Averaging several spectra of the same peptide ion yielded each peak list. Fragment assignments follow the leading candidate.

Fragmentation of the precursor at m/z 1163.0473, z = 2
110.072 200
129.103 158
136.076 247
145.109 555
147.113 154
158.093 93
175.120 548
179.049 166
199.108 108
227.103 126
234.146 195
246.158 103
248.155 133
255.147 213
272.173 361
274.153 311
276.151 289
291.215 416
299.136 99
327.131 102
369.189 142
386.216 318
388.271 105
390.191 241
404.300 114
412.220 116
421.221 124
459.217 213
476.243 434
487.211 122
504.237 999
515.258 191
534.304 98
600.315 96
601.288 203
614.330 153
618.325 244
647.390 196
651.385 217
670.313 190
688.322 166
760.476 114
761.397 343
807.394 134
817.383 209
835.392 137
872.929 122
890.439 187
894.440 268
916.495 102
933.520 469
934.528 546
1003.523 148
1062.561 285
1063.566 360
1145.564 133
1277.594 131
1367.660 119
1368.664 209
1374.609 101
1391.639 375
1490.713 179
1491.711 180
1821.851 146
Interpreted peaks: tag ion 145.109 | y_1-NH3 158.093 | y_1 175.120 | a_1 248.155 | y_2-NH3 255.147 | y_2 272.173 | b_1 276.151 | internal-NPS 299.136 | y_3-NH3 369.189 | y_3 386.216 | b_2 390.191 | a_3 476.243 | b_3-NH3 487.211 | b_3 504.237 | y_4 515.258 | b_4 601.288 | y_5 614.330 | b_5-H2O 670.313 | b_5 688.322 | y_6 761.397 | a_6 807.394 | b_6-H2O 817.383 | b_6 835.392 | y_7 890.439 | y_8 1003.523 | y_10 1277.594 | y_11-NH3 1374.609 | y_11 1391.639 | y_12 1490.713 | y_12 iso1 1491.711 | y_15 1821.851
Suggested sequence: [iTRAQ4plex]-MNNPSFVNNC[Carbamidomethyl]IEFVENPR 0.99
PTMs: an iTRAQ 4-plex tag on the N-terminus and carbamidomethylation on C10 | Calculated mass: 2324.0800 Da | Explained intensity: 54% | Order not fixed by the main ion series: N9-C10

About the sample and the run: The sample derives from Plasmodium falciparum. Which fragmentation method? HCD.